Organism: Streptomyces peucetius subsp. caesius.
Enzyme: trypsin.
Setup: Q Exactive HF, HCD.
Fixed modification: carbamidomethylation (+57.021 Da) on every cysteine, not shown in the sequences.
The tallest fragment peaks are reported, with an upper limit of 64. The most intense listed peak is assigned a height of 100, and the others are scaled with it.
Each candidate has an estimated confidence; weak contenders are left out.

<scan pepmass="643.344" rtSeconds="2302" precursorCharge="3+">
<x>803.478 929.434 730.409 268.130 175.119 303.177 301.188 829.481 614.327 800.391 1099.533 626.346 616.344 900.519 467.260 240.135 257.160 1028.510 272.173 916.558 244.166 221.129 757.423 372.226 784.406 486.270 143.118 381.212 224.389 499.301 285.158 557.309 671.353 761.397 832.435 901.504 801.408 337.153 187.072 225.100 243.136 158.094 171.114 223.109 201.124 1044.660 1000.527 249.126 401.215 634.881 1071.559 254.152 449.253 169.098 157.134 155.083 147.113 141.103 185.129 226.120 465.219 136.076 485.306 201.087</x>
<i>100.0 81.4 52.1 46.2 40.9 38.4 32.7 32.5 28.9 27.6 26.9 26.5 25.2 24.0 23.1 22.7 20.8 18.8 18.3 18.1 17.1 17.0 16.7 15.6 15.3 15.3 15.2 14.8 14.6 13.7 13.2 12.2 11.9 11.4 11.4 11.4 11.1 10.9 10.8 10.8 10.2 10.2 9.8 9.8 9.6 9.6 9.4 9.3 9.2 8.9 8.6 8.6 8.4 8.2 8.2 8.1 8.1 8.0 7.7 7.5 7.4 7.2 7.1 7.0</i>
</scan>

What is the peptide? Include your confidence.
* RGTLADGEEVAVSGTLAGPK, probability 99%

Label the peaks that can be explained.
y1 147.113
b3++ 158.094
int AGP 226.120
y2 244.166
y3 301.188
y4 372.226
b9++ 465.219
y5 485.306
b5 499.301
b6 614.327
y7-NH3 626.346
b7 671.353
y8 730.409
b8 800.391
y9 829.481
y10 900.519
b9 929.434
b10 1028.510
b11 1099.533

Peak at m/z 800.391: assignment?
For m/z 800.391, the assignment is b8: the first 8 residues (RGTLADGE), charge 1+.